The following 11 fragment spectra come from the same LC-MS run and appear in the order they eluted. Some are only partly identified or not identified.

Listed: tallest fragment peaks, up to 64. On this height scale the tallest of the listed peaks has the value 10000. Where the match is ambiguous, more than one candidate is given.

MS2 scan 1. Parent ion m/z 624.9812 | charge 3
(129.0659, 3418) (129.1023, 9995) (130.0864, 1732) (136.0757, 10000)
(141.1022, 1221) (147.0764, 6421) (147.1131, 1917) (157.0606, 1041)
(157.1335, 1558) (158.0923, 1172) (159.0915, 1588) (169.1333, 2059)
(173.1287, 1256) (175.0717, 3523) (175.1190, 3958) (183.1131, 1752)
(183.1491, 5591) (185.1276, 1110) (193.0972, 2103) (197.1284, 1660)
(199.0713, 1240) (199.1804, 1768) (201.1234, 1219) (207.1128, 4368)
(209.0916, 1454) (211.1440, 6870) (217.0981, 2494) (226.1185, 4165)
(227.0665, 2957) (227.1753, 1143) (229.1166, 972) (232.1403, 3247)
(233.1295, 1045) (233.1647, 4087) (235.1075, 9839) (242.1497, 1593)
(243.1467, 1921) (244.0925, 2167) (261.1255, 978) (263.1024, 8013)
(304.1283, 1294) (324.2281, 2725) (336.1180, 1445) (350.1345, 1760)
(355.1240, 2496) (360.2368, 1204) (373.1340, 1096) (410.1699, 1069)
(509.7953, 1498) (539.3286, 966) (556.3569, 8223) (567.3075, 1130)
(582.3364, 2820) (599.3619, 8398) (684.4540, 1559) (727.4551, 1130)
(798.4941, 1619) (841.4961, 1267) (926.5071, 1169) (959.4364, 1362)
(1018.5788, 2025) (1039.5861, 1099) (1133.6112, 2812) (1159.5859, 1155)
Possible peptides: unidentified

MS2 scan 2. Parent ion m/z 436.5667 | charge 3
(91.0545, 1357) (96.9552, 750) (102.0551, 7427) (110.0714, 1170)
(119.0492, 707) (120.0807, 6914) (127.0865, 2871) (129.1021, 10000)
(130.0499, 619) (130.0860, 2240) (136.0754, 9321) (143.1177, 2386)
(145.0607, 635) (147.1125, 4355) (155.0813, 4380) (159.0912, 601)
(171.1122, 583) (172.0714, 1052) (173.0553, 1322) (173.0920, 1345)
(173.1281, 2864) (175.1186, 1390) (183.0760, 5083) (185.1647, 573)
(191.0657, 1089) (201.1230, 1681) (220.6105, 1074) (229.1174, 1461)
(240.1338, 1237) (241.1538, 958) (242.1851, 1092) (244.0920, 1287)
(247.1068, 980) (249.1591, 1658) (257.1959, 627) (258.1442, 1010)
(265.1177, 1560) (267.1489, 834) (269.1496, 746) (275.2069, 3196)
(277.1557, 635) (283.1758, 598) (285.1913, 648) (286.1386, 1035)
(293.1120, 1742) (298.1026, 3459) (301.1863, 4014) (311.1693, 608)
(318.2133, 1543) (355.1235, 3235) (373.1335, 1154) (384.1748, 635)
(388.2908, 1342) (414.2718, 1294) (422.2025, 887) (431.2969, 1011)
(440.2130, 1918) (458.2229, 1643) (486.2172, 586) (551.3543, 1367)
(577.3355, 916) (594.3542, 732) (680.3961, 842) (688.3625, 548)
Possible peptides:
* EADGIVEYLK(carb)K - tentative, 50%
Explained peaks:
129.1021	y1-H2O
136.0754	immonium Y
102.0551	a1
183.0760	b2-H2O
147.1125	y1
301.1863	y2-NH3
298.1026	b3-H2O
355.1235	b4-H2O
130.0860	y1-NH3
458.2229	a5
318.2133	y2
173.0920	a2
414.2718	y3-NH3
244.0920	internal ADG
373.1335	b4
286.1386	internal DGI
431.2969	y3
577.3355	y4-NH3
594.3542	y4
486.2172	b5

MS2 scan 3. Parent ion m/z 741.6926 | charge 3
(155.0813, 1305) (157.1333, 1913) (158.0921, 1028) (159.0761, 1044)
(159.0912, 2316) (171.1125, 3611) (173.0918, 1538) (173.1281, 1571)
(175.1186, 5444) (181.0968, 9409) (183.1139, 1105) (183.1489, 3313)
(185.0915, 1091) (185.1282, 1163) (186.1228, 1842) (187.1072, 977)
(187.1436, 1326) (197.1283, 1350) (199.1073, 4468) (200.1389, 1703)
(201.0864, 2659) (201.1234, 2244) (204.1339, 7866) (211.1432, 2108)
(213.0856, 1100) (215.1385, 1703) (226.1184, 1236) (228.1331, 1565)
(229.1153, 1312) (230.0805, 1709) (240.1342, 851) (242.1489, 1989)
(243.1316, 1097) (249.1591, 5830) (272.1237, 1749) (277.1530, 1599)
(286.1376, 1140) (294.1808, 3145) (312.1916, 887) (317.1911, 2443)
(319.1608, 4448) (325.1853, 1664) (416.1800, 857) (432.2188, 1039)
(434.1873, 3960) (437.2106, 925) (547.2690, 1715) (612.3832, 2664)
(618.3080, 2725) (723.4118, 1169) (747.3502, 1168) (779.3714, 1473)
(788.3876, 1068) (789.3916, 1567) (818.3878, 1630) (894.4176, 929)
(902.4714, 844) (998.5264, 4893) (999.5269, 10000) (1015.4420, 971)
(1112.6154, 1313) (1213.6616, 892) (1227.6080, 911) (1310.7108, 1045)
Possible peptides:
* LYM(ox)EARPLEDGLAEAIDDGK via the M+1 peak - fairly confident, 85%
Molecular formula: C95H152N24O35S; Matched intensity: 28%; Bonds covered: 8 of 19; Residues the ladder does not order: L1-Y2, M3-L12, G19-K20
Explained peaks:
204.1339	y2
249.1591	a2
319.1608	y3
434.1873	y4
618.3080	y6
242.1489	internal GLA
186.1228	y2-H2O
272.1237	internal AEA
547.2690	y5
818.3878	y8
277.1530	b2
747.3502	y7
286.1376	internal DGL
187.1072	y2-NH3
416.1800	y4-H2O

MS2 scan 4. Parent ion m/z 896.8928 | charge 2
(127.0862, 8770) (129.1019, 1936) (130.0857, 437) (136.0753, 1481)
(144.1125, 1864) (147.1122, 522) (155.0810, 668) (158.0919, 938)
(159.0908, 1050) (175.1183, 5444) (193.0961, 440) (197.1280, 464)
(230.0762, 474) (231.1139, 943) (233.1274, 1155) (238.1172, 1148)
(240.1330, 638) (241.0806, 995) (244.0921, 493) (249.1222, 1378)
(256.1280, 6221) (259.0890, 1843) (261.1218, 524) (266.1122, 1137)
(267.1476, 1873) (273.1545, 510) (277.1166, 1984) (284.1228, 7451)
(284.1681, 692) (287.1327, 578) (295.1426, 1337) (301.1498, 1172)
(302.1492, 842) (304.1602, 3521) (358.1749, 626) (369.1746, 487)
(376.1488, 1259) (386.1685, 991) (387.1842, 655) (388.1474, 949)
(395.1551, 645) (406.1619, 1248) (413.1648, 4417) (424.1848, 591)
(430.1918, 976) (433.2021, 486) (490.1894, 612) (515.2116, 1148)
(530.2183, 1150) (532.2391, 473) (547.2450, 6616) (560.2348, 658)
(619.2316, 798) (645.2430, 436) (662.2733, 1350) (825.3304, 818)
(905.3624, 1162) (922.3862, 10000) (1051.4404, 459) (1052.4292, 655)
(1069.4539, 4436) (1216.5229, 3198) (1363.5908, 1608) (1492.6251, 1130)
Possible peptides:
* (carb)-KEEFFFPYDNEER - leaning, 80%
* K(carb)EEFFFPYDNEER - doubtful, 10%
Explained peaks, taking the likeliest candidate:
922.3862	y7
284.1228	b2-NH3
547.2450	y4
175.1183	y1
1069.4539	y8
304.1602	y2
1216.5229	y9
277.1166	internal EF
267.1476	internal FF-CO
144.1125	a1
259.0890	internal EE
1363.5908	y10
136.0753	immonium Y
249.1222	internal EF-CO
662.2733	y5
295.1426	internal FF
376.1488	internal PYD
406.1619	internal EEF
301.1498	b2
905.3624	y7-NH3
233.1274	internal PY-CO
530.2183	y4-NH3
1492.6251	y11
241.0806	internal EE-H2O
430.1918	b3
388.1474	internal EEF-H2O
158.0919	y1-NH3
825.3304	y6
619.2316	internal PYDNE
560.2348	b4-NH3
1052.4292	y8-NH3
490.1894	internal PYDN
424.1848	internal EFF
287.1327	y2-NH3
261.1218	internal PY
273.1545	a2
244.0921	internal NE
433.2021	y3
230.0762	internal DN
1051.4404	y8-H2O
645.2430	y5-NH3

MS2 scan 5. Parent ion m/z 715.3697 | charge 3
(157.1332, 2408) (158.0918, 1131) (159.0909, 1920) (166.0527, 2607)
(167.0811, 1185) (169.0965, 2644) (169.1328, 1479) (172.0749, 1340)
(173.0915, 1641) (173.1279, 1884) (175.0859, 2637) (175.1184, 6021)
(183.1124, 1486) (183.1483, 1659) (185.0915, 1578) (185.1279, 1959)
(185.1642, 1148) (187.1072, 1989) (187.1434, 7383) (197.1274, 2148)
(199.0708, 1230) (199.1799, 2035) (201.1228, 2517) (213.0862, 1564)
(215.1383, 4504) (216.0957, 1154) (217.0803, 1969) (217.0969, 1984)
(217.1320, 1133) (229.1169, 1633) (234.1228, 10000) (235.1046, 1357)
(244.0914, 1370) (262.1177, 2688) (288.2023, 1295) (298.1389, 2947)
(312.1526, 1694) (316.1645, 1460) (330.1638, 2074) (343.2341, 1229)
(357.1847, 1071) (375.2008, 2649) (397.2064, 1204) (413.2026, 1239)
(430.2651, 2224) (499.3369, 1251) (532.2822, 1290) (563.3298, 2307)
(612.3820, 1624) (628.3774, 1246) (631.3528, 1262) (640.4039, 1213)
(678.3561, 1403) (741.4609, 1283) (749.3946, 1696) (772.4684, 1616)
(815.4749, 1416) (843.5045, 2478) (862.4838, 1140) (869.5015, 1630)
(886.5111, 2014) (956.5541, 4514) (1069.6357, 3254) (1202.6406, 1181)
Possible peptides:
* NFLAGDEDNVISQIQ(deam)RPVK - leaning, 70%
Explained peaks:
234.1228	a2
956.5541	y8
1069.6357	y9
262.1177	b2
375.2008	b3
244.0914	internal AGD
741.4609	y6
499.3369	y4
628.3774	y5
343.2341	y3

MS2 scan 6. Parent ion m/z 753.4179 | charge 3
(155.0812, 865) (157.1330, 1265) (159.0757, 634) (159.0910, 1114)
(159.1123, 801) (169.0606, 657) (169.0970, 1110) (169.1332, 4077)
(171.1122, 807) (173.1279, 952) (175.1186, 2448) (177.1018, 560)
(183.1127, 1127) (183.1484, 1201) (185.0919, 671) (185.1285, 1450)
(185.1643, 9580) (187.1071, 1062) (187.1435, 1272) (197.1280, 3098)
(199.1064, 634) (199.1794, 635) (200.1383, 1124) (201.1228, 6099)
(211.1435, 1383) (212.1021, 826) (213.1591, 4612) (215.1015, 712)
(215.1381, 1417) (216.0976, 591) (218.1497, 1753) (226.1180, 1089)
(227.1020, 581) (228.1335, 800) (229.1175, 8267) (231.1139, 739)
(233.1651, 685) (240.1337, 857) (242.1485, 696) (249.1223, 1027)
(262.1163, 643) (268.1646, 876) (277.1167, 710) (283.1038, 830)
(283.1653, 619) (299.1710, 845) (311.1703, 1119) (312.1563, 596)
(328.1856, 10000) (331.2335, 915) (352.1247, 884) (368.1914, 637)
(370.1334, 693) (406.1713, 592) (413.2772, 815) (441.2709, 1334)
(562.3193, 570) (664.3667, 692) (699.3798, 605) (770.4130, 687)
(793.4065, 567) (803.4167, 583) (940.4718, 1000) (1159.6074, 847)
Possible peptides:
* LVDLVIPVNGP(ox)GKFEAFDLAK - doubtful, 35%
Explained peaks:
328.1856	b3
185.1643	a2
201.1228	y2-NH3
213.1591	b2
218.1497	y2
441.2709	b4
200.1383	y2-H2O
311.1703	internal PVN
940.4718	y8
331.2335	y3
299.1710	internal P(ox)GK
413.2772	a4
664.3667	y6
368.1914	internal PVNG
803.4167	y15++
793.4065	y7

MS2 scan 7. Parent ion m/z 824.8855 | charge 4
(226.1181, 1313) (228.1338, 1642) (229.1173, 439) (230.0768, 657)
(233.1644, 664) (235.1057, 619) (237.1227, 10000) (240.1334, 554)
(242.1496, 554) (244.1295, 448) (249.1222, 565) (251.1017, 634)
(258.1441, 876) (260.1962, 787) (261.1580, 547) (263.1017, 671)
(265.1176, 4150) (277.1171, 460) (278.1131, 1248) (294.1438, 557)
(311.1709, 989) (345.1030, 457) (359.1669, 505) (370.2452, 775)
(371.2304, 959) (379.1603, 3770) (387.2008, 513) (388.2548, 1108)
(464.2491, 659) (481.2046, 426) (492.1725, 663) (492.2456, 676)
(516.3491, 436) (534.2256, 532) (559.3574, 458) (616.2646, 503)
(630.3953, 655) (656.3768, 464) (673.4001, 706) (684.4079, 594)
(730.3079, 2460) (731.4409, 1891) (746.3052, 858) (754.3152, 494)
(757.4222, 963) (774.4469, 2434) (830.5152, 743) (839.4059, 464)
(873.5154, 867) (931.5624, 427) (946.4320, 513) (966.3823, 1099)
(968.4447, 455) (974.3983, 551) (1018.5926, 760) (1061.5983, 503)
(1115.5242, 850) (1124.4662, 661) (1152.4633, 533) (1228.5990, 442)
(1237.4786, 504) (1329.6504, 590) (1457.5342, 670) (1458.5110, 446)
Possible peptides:
* TYNIFDNDPDFRDDYGWTSTVTNK(carb)QLK - tentative, 40%
Explained peaks:
237.1227	a2
265.1176	b2
379.1603	b3
774.4469	y6
228.1338	internal NI
278.1131	internal YN
388.2548	y3
966.3823	b8-NH3
757.4222	y6-NH3
371.2304	y3-NH3
873.5154	y7
746.3052	internal PDFRDD
260.1962	y2
370.2452	y3-H2O
673.4001	y5
492.2456	b4
263.1017	internal FD
233.1644	internal IF-CO
492.1725	internal FDND
464.2491	a4
230.0768	internal DN
235.1057	internal FD-CO
242.1496	internal QL
261.1580	internal IF
387.2008	internal TNK(carb)
1061.5983	y9
656.3768	y5-NH3
559.3574	y4
345.1030	internal DND

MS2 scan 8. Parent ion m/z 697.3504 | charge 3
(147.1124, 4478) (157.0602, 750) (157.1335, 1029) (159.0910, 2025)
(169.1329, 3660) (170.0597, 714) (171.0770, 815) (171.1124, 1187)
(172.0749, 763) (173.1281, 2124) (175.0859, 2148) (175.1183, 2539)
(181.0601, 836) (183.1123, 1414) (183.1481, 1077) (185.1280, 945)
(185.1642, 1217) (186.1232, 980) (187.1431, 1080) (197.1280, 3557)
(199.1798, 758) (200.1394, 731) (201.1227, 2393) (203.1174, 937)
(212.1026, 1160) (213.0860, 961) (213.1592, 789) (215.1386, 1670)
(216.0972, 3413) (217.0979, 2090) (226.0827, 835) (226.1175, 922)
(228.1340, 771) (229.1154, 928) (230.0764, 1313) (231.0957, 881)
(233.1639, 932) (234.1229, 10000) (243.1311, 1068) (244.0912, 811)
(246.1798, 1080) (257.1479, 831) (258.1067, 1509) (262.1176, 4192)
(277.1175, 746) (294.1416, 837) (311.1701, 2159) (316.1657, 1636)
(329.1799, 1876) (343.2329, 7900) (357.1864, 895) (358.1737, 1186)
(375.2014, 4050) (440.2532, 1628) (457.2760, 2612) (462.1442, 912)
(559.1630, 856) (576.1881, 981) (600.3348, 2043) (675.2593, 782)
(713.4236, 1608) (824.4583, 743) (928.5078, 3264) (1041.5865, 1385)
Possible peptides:
* NFLSGSDDNVISQIE(me)NPVK - fairly confident, 90%
Molecular formula: C90H144N24O33; Matched intensity: 65%; Bonds covered: 10 of 18; Residues the ladder does not order: N1-F2, S4-V10, S12-Q13
Explained peaks:
234.1229	a2
343.2329	y3
147.1124	y1
262.1176	b2
375.2014	b3
169.1329	internal PV-CO
197.1280	internal PV
216.0972	internal SQ
928.5078	y8
457.2760	y4
201.1227	internal LS
311.1701	internal NPV
173.1281	internal LS-CO
600.3348	y5
329.1799	internal ISQ
440.2532	y4-NH3
713.4236	y6
258.1067	internal E(me)N
183.1123	internal LS-H2O
1041.5865	y9
230.0764	internal DN
185.1642	internal VI-CO
358.1737	b3-NH3
212.1026	internal NP
246.1798	y2
257.1479	internal IE(me)
213.1592	internal VI

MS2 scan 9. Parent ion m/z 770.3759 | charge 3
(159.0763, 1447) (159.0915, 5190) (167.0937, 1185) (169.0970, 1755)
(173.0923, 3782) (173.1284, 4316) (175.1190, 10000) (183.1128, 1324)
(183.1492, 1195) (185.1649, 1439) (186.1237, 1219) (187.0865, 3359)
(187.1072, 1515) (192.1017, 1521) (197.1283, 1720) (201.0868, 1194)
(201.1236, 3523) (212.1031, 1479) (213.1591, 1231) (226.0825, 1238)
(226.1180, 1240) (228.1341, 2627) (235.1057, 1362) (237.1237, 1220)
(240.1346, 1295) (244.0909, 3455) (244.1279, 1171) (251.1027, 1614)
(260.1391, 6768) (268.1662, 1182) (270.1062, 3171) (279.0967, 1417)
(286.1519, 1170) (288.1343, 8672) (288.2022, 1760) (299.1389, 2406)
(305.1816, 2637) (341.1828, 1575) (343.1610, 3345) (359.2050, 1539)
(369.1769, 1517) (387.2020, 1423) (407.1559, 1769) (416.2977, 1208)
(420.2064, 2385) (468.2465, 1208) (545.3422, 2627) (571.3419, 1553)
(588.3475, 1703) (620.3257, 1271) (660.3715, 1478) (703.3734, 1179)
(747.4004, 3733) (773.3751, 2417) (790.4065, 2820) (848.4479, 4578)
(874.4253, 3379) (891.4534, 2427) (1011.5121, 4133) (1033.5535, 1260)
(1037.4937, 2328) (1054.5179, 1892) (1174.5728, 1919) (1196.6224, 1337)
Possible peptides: no confident match

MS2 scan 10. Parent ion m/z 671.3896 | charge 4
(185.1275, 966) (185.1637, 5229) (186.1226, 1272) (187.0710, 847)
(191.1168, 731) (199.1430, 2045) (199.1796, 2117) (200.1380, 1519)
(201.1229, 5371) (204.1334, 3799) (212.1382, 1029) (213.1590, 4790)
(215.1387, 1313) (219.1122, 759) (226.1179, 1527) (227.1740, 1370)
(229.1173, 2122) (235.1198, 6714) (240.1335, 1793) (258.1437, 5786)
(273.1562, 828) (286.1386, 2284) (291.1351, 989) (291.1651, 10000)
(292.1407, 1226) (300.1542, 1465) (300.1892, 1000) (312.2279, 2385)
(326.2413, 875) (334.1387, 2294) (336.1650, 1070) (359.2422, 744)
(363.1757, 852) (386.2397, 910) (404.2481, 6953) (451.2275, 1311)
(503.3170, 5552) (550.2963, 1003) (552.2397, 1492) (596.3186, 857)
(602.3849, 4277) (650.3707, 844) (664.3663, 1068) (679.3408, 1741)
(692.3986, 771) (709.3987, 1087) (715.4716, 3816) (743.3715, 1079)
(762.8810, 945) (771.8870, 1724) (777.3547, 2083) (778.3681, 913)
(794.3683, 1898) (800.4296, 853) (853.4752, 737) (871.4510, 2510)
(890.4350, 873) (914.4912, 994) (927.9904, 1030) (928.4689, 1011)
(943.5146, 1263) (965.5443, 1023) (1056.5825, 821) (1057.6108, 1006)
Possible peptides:
* AKPH(cam)TIFLPQHIDADLILVVLSGK - doubtful, 20%
* AK(cam)PHTIFLPQHIDADLILVVLSGK - doubtful, 10%
Explained peaks, taking the likeliest candidate:
291.1651	y3
404.2481	y4
258.1437	internal LSG
503.3170	y5
602.3849	y6
715.4716	y7
204.1334	y2
871.4510	b15++
312.2279	internal LVV
240.1335	internal LSG-H2O
200.1380	b2
300.1542	internal IDA
186.1226	y2-H2O
664.3663	b11++
927.9904	b16++
965.5443	b8
300.1892	internal VLS
386.2397	y4-H2O
326.2413	internal ILV
363.1757	internal PQH
273.1562	y3-H2O

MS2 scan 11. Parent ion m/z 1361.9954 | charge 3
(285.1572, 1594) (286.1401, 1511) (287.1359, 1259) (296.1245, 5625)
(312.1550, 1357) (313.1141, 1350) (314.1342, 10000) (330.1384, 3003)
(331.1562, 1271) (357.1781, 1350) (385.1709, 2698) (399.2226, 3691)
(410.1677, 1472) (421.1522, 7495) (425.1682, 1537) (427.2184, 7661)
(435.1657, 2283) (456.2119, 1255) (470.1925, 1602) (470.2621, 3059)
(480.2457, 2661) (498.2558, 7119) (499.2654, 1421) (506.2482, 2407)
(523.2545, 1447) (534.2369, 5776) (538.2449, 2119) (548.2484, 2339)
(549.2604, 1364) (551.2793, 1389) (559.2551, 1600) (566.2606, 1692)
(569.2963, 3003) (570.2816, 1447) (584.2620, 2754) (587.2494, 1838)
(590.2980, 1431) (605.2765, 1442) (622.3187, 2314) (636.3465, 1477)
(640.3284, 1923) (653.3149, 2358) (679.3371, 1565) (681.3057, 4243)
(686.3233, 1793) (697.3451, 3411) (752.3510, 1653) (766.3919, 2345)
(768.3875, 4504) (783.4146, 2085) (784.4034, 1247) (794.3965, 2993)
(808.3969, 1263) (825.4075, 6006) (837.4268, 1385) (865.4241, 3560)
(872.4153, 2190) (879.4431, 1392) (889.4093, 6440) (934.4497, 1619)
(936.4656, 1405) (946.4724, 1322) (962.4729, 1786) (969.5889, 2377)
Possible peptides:
* AAQPSEIAPC(cam)YLFLASLQDSSYFTGQVLHPN(deam)GGM(ox)IVNA - doubtful, 20%
* AAQPSEIAPC(cam)YLFLASLQDSSYFTGQVLHPNGGM(ox)IVN(deam)A - doubtful, 10%
* AAQPSEIAPC(cam)YLFLASLQDSSYFTGQVLHPNGGM(ox)IVNA via the M+1 peak - doubtful, 5%
Explained peaks, taking the likeliest candidate:
889.4093	y9
825.4075	y9-CH4SO
768.3875	b8
399.2226	y4-NH3
697.3451	b7
584.2620	b6
962.4729	y10-CH4SO
566.2606	b6-H2O
285.1572	y3-H2O
679.3371	b7-H2O
286.1401	y3-NH3
570.2816	y11++

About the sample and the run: Peptides were produced with trypsin as the protease. These are HCD spectra.